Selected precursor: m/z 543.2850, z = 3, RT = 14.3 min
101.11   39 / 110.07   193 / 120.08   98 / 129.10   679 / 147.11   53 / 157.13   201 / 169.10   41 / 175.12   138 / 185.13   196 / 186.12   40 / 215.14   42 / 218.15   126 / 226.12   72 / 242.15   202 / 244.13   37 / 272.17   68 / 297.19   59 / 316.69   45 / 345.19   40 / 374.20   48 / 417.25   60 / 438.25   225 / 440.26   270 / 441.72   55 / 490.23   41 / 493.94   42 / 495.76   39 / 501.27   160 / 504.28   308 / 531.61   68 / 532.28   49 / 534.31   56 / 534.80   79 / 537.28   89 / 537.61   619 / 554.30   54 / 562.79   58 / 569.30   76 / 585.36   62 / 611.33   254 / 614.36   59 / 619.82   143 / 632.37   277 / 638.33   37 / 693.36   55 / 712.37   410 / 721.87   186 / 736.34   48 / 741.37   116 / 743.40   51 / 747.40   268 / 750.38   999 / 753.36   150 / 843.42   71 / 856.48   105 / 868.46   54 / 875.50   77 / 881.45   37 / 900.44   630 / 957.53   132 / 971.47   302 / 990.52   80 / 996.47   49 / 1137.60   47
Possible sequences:
1. KGGFTFDKDKSIER (0.99)
Modified residues: none | Molecular formula: C72H114N20O23 | Intensity explained: 49% | Bond coverage: 12 of 13 | Protein match: Carboxyl-terminal protease (Amuc_1631, B2UM07) | Species: Akkermansia muciniphila | Measured neutral mass: 1626.833 Da
Ion assignments: {"175.12": "y1 +R", "417.25": "y3 +IE", "504.28": "y4 +S", "632.37": "y5 +K", "316.69": "y5(2+)", "747.40": "y6 +D", "374.20": "y6(2+)", "875.50": "y7 +K", "438.25": "y7(2+)", "990.52": "y8 +D", "495.76": "y8(2+)", "1137.60": "y9 +F", "569.30": "y9(2+)", "619.82": "y10(2+) +T", "693.36": "y11(2+) +F", "721.87": "y12(2+) +G", "750.38": "y13(2+) +G", "186.12": "b2 +KG", "638.33": "b6", "753.36": "b7 +D", "881.45": "b8 +K", "996.47": "b9 +D", "562.79": "b10(2+) +K", "244.13": "y4-NH3(2+)", "741.37": "y13-H2O(2+)", "169.10": "b2-NH3", "226.12": "b3-NH3", "490.23": "b9-NH3(2+)", "101.11": "a1", "537.28": "parent-H2O(3+)", "537.61": "parent-NH3(3+)", "120.08": "F immonium"}
Likely also present: IAGMTGNPAPR [z=2] - b2 185.13, b3 242.15, y2 272.17, y4 440.26, y6 611.33, y7 712.37, y8 843.42, y9 900.44, y10 971.47

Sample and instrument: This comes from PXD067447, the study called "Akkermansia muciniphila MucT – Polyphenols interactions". Sample: Akkermansia muciniphila ATCC BAA-835. The sample: strain: MucT (ATCC BAA-835); material: cells; medium: basal medium; treatment: vehicle control; time: 21 h. For digestion, trypsin was used. Spectra were acquired by HCD fragmentation; the instrument was Orbitrap Exploris 480.